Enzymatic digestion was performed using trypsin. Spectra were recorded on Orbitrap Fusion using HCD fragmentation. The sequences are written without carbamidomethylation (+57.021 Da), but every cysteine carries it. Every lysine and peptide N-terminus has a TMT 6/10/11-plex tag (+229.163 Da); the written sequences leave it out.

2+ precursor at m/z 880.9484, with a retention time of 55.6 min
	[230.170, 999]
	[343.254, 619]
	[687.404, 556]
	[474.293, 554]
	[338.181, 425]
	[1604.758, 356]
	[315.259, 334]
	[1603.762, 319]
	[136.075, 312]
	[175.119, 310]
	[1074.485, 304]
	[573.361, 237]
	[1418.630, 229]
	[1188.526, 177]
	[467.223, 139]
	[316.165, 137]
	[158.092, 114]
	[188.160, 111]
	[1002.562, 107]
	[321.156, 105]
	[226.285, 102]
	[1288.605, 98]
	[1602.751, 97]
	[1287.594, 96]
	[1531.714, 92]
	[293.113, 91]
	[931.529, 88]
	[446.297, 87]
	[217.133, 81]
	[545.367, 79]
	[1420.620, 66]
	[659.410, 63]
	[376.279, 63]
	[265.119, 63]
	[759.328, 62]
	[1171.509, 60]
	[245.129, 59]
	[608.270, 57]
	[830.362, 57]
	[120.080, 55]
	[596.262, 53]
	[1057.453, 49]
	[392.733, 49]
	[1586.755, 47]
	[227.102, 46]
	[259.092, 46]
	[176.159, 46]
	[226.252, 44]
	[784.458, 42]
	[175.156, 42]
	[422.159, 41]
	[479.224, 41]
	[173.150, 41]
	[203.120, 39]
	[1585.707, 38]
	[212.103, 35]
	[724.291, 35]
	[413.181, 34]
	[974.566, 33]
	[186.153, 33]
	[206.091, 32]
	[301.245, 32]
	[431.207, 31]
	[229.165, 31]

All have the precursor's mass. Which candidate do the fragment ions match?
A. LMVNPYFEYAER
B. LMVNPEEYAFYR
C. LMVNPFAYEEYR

The answer is C, LMVNPFAYEEYR. Count of matched b and y ions: 11 for A, 12 for B and 17 for C.

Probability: 99%
Fragment assignments:
175.119: y1
338.181: y2
467.223: y3
596.262: y4
759.328: y5
830.362: y6
1074.485: y8
1188.526: y9
1287.594: y10
1418.630: y11
343.254: b1
474.293: b2
573.361: b3
687.404: b4
784.458: b5
931.529: b6
1002.562: b7
158.092: y1-17
321.156: y2-17
1057.453: y8-17
1171.509: y9-17
315.259: a1
446.297: a2
545.367: a3
659.410: a4
974.566: a7
212.103: internal NP
217.133: internal PF-28
245.129: internal PF
259.092: internal EE
265.119: internal YE-28
293.113: internal YE
316.165: internal PFA
479.224: internal PFAY
608.270: internal PFAYE
120.080: immonium F
136.075: immonium Y
230.170: cleaved tag
1288.605: y10+i